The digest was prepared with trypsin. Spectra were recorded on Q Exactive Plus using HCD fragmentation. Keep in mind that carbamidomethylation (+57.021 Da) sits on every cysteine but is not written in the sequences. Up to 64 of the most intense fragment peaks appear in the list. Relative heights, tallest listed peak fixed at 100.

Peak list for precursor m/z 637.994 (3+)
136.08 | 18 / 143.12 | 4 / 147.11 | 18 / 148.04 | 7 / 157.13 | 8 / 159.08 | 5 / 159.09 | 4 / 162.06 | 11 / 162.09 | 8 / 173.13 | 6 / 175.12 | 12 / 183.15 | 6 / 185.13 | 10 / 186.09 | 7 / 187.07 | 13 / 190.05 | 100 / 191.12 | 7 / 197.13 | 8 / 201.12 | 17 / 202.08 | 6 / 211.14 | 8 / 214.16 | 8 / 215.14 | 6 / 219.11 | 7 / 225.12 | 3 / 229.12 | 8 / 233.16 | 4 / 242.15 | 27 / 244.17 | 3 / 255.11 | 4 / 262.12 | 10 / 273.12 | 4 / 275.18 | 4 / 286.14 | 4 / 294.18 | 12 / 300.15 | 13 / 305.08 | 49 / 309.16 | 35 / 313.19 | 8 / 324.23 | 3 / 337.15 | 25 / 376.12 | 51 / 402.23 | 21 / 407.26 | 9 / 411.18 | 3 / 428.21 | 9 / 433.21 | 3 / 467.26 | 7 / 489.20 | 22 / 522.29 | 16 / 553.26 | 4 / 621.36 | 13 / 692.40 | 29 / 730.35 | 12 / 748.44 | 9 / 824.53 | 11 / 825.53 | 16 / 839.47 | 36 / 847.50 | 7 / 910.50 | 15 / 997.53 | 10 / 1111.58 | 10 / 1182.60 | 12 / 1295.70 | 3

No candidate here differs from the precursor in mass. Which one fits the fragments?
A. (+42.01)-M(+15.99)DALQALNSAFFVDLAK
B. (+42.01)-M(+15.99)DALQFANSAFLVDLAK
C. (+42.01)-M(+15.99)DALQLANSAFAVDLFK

The answer is C, (+42.01)-M(+15.99)DALQLANSAFAVDLFK. b and y ions matched to peaks: 11 for A, 6 for B and 17 for C.

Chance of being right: 0.99
Peak assignments: {"147.11": "y1", "157.13": "internal AL-CO", "159.08": "internal SA", "162.06": "a1", "185.13": "internal AL", "186.09": "internal AN", "187.07": "internal DA", "190.05": "b1", "191.12": "internal AF-CO", "201.12": "internal DL-CO", "202.08": "internal NS", "214.16": "internal LQ-CO", "219.11": "internal AF", "229.12": "internal DL", "242.15": "internal LQ", "255.11": "internal ANS-H2O", "273.12": "internal ANS", "286.14": "internal AVD", "294.18": "y2", "300.15": "internal DAL", "305.08": "b2", "313.19": "internal ALQ", "376.12": "b3", "407.26": "y3", "428.21": "internal DALQ", "433.21": "internal FAVD", "489.20": "b4", "522.29": "y4", "553.26": "b5-CH4SO", "621.36": "y5", "692.40": "y6", "730.35": "b6", "839.47": "y7", "910.50": "y8", "997.53": "y9", "1111.58": "y10", "1182.60": "y11", "1295.70": "y12"}